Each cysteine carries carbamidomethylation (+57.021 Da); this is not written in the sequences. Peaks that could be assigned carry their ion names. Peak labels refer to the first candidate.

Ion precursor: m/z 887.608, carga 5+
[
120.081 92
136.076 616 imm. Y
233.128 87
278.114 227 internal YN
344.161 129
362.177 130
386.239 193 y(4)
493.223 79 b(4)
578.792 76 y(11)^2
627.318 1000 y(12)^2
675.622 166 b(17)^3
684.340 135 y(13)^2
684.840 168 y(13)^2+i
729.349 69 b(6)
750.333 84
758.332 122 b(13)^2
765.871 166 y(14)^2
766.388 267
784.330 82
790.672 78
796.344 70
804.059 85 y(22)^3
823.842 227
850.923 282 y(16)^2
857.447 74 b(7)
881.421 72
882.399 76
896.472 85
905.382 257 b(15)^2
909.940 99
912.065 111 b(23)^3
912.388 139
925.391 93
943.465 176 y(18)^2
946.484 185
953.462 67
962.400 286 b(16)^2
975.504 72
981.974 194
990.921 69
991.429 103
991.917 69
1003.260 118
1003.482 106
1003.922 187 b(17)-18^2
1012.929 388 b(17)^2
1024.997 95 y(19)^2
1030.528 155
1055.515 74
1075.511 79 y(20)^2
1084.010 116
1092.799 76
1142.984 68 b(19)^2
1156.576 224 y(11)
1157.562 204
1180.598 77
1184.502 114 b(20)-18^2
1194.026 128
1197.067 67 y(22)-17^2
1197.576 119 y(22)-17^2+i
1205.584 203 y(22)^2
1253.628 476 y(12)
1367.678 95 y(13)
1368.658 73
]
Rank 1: [Gln->pyro-Glu]-QIHMVHKPDDDTDMYNTPYTYNAGLYNPPYSAQSHPAAK
Confidence: 0.99
Molecular formula: C197H281N51O63S2
Monoisotopic mass: 4432.9794 Da
Bond coverage: 16 of 38
Protein: Sorbin and SH3 domain-containing protein 2 (SORBS2, O94875)
Protein positions: 104-142
Organism: Homo sapiens
Order not fixed by the main ion series: Q1-M4, V5-H6, P8-D13, M14-Y15, P18-Y19, N22-A23, G24-L25, P29-H35, P36-K39

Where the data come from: Taxonomy: Homo sapiens. The digesting enzyme was trypsin. Acquired with HCD fragmentation.